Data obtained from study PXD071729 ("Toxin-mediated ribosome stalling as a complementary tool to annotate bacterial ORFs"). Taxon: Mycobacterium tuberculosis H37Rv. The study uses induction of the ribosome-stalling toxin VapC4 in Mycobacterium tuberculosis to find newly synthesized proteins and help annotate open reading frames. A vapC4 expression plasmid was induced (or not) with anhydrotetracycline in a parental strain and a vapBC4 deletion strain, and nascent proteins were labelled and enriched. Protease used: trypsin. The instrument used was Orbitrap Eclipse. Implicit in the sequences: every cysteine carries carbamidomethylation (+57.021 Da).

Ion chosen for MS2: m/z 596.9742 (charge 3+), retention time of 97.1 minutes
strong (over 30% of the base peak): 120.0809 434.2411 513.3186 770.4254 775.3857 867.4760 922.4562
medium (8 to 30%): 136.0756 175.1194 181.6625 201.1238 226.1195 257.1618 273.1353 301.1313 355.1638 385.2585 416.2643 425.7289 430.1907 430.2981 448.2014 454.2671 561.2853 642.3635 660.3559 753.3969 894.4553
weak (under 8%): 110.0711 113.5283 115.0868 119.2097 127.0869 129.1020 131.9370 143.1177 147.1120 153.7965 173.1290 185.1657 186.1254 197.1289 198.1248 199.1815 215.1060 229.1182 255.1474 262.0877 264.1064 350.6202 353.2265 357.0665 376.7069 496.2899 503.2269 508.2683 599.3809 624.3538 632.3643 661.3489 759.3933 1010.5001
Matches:
#1 HYFLVDFPQEPGALR	firm, 99%
Mods: none; Calculated mass: 1787.8995 Da; Precursor error: +0.7 ppm; Bonds covered: 11 of 14; Source protein: L-threonine dehydratase biosynthetic IlvA (ilvA, P9WG95); Position in protein: 346-360; Organism: Mycobacterium tuberculosis; Stretches of unproven order: H1-Y2, G12-L14
Ion assignments:
110.0711  immonium H
120.0809  immonium F
136.0756  immonium Y
175.1194  y(1)
198.1248  PQ-28 internal
215.1060  VD internal
226.1195  PQ internal
257.1618  y(5)^2+
273.1353  a(2)
301.1313  b(2)
355.1638  PQE internal
376.7069  y(7)-18^2+
416.2643  y(4)
425.7289  y(8)-17^2+
430.1907  b(3)-18
434.2411  y(8)^2+
448.2014  b(3)
496.2899  y(5)-17
513.3186  y(5)
561.2853  b(4)
624.3538  y(6)-18
632.3643  a(5)
642.3635  y(6)
660.3559  b(5)
753.3969  y(7)-17
770.4254  y(7)
775.3857  b(6)
867.4760  y(8)
894.4553  a(7)
922.4562  b(7)